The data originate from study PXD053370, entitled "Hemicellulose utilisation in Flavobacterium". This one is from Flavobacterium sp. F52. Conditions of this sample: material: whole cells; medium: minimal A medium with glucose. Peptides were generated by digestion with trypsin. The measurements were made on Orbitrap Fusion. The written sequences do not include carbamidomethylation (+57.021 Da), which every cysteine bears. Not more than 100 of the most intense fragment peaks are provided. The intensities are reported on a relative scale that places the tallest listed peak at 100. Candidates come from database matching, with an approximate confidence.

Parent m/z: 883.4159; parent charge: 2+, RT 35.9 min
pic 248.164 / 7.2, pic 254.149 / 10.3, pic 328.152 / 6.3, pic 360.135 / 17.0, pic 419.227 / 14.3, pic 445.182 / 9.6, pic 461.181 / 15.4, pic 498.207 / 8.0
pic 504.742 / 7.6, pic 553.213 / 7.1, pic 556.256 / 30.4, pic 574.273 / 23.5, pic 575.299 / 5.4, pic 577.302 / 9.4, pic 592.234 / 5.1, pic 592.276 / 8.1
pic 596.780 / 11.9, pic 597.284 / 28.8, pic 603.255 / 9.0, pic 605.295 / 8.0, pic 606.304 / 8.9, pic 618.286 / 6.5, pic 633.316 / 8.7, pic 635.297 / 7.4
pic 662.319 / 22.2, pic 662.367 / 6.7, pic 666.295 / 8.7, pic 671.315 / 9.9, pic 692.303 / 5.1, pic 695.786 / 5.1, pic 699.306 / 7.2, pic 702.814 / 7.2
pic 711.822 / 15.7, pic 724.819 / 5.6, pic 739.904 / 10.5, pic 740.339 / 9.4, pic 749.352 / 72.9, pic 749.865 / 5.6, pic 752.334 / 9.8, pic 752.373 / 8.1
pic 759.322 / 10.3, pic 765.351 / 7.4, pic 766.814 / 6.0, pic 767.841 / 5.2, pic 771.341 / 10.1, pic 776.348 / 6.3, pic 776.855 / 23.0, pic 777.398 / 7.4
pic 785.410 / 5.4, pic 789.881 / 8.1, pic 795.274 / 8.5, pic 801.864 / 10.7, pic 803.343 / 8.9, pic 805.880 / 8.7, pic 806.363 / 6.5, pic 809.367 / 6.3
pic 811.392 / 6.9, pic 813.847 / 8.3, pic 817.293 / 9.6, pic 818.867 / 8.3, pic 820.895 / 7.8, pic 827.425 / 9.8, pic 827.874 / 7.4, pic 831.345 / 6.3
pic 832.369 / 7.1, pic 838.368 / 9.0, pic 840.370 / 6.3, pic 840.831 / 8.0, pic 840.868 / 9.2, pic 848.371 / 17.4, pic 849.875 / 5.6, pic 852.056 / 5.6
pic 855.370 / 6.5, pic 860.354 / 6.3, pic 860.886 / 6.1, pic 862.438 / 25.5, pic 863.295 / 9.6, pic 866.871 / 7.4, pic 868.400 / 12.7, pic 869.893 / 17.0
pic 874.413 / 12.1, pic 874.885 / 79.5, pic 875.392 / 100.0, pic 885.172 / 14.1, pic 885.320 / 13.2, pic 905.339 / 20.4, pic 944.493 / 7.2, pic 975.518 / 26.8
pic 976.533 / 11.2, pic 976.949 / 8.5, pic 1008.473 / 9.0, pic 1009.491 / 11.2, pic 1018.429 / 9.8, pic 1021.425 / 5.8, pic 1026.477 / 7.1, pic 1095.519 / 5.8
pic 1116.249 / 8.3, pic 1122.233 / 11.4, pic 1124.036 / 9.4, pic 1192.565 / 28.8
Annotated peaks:
m/z 633.316: y5
m/z 1008.473: y8
m/z 504.742: y8++
m/z 1095.519: y9
m/z 1192.565: y10
m/z 596.780: y10++
m/z 711.822: y12++
m/z 776.348: y13++
m/z 574.273: b5
m/z 671.315: b6
m/z 702.814: y12-H2O++
m/z 767.841: y13-NH3++
m/z 556.256: b5-H2O
m/z 740.339: b7-H2O
m/z 874.413: p-H2O++
m/z 874.885: p-NH3++
m/z 875.392: p-NH3++ isotope
Suggested sequence: LTEETPSPFMTDELR
How sure: highly likely
Mass error: -3.8 ppm
Explained intensity: 30%
Cleavages seen: 6 of 14
Precursor neutral mass: 1764.817 Da
Residues whose order the peaks leave open: L1-T2, E4-T5, P8-M10, T11-R15